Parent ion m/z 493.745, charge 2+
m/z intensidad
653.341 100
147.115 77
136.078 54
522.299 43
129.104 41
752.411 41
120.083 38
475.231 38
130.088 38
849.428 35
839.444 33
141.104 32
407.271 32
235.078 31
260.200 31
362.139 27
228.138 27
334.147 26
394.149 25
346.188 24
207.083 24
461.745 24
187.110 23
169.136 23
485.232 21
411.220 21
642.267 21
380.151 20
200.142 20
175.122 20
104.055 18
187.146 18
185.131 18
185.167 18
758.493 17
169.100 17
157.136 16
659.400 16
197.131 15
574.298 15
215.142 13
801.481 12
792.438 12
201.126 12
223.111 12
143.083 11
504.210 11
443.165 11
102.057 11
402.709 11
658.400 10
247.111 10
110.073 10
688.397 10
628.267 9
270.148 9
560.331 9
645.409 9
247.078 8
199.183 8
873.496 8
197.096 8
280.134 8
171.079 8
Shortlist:
#1 M[Oxidation]SVMDFIK (very strong)
Mods: oxidation on M1
Formula: C43H71N9O13S2
Calculated monoisotopic mass: 985.4613 Da
Backbone bonds with an ion: 7 of 7
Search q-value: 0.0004
Protein match: Fe-S cluster assembly ATPase SufC (sufC, A0AAW9K147)
Protein's organism: Carnobacterium maltaromaticum
Precursor neutral mass: 985.475 Da
Order not shown by the fragments: none
Fragment ions:
ion	m/z
y(1)+	147.115
y(2)+	260.200
y(3)+	407.271
y(4)+	522.299
y(5)+	653.341
y(6)+	752.411
y(7)+	839.444
b(2)+	235.078
b(3)+	334.147
y(1)-H2O+	129.104
y(1)-NH3+	130.088
y(7)-H2O++	411.220
b(2)-CH4SO+	171.079
b(3)-CH4SO+	270.148
a(2)+	207.083
parent-CH4SO++	461.745
parent-NH3++	485.232
int. SV-H2O	169.100
int. SV	187.110
int. MD	247.078
int. MDF	394.149
Imm-M	104.055
Imm-F	120.083

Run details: Conditions of this sample: material: bacterial cells; medium: meat simulation medium; time: exponential growth phase. Protease: trypsin. Measured on Q Exactive HF-X (HCD).